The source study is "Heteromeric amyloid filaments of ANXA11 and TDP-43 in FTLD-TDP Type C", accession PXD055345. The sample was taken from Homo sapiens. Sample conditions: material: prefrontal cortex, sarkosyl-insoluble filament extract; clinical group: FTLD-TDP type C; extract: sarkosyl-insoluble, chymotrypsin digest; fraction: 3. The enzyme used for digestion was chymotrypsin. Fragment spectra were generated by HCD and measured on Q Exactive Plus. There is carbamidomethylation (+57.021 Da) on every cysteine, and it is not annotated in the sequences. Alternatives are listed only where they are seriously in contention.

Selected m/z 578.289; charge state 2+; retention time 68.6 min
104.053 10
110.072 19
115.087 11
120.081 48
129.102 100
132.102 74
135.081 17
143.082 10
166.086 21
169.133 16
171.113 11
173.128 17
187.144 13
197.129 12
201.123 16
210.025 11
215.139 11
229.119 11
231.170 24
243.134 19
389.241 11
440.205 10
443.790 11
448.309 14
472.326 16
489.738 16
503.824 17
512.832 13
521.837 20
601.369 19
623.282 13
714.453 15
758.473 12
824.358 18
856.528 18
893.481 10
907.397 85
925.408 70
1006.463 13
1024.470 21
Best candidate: KSFMESGGTVL (0.99)
PTMs: none | Elemental formula: C50H82N12O17S | Monoisotopic mass: 1154.5642 Da | Share of listed intensity explained: 47% | Taxon: Homo sapiens | Peptide ends: one end was not made by the enzyme | Stretches of unproven order: K1-E5, S6-G7
Peaks accounted for:
M immonium: 104.053
F immonium: 120.081
y1: 132.102
int(TV-CO): 173.128
int(TV): 201.123
y2: 231.170
y4: 389.241
b5: 623.282
b8: 824.358
b9-H2O: 907.397
b9: 925.408
b10-H2O: 1006.463
b10: 1024.470